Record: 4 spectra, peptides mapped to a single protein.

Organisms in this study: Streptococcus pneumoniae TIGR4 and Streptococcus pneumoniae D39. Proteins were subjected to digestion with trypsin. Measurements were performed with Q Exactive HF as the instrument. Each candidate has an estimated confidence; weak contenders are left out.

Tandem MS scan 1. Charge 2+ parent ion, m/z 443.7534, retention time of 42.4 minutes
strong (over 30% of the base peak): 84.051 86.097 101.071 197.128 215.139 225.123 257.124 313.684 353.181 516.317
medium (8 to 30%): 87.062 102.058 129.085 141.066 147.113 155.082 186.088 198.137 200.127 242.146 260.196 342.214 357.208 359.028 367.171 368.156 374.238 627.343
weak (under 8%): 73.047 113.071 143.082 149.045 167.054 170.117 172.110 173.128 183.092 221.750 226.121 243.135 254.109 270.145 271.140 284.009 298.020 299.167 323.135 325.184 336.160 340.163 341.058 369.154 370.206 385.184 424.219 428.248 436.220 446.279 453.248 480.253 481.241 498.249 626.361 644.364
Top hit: ELQAANIK
How sure: confident, 99%
Ion assignments:
a2: 215.139
immonium Q: 101.071
immonium L/I: 86.097
b3-H2O: 353.181
y5: 516.317
b2-H2O: 225.123
int AAN: 257.124
y2: 260.196
y1: 147.113
y3: 374.238
y6-NH3: 627.343
y3-NH3: 357.208
y6: 644.364
int AANI: 370.206
int QAAN: 385.184
b2: 243.135
b4-H2O: 424.219
y4-NH3: 428.248
int QAA: 271.140

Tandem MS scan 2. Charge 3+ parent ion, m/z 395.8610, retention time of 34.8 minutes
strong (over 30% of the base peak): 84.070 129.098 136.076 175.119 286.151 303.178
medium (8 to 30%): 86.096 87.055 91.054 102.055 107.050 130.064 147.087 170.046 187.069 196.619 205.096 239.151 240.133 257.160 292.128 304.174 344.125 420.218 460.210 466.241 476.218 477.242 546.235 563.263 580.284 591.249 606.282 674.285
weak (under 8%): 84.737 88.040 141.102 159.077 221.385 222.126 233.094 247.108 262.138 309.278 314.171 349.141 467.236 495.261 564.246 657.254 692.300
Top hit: KQYGENYQR
How sure: confident, 99%
Ion assignments:
immonium Y: 136.076
y2-NH3: 286.151
y2: 303.178
y1: 175.119
y3: 466.241
y4-NH3: 563.263
immonium E: 102.055
y4: 580.284
b2-H2O: 239.151
b4: 477.242
b3: 420.218
immonium N: 87.055
int QY: 292.128
b5: 606.282
b2: 257.160
b4-NH3: 460.210
b2-NH3: 240.133
y5-NH3: 692.300

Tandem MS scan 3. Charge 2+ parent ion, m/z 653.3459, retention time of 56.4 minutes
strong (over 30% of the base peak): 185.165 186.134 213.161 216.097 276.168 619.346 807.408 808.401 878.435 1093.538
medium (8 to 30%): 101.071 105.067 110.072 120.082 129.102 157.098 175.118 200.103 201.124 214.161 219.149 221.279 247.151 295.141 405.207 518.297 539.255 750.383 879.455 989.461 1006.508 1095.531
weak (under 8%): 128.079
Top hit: VLSQAGMTLETR
How sure: confident, 99%
Ion assignments:
a2: 185.165
y7: 807.408
y8: 878.435
int SQ: 216.097
b2: 213.161
y2: 276.168
y10: 1093.538
y5: 619.346
y1: 175.118
y9: 1006.508
immonium Q: 101.071
y4: 518.297
int LS: 201.124
int QA: 200.103
y6: 750.383
y3: 405.207

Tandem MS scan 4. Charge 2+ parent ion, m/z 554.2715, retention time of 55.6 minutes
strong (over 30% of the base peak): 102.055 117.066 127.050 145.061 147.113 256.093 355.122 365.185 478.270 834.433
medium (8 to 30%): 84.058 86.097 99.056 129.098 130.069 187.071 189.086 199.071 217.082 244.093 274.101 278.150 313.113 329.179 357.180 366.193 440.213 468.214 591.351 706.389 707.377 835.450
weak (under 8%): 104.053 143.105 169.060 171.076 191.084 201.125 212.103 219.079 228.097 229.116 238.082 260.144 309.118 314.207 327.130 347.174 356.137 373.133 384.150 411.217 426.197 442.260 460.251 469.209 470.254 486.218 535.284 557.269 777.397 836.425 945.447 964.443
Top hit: GSEGADLISMK
How sure: confident, 99%
Ion assignments:
y3: 365.185
immonium E: 102.055
b2-H2O: 127.050
y1: 147.113
b2: 145.061
y4: 478.270
a2: 117.066
b3-H2O: 256.093
y8: 834.433
y5: 591.351
y6: 706.389
immonium L/I: 86.097
y2: 278.150
int SE-CO: 189.086
int GAD: 244.093
int SE-H2O: 199.071
int EG: 187.071
b4-H2O: 313.113
int SE: 217.082
b3: 274.101
int DL: 229.116
int IS: 201.125
y2-H2O: 260.144
int SM-CO: 191.084
int EG-H2O: 169.060
int LIS: 314.207
immonium M: 104.053
int SM: 219.079
int EGAD: 373.133
y4-H2O: 460.251
y3-H2O: 347.174
b5-H2O: 384.150

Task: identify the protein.
Foldase protein PrsA (prsA, Q04KU8, Streptococcus pneumoniae).

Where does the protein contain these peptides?
GSEGADLISMK (24-34), KQYGENYQR (88-96), VLSQAGMTLETR (97-108), ELQAANIK (278-285).

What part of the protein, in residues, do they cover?
The peptides include 40 of the 313 residues of the protein (13%).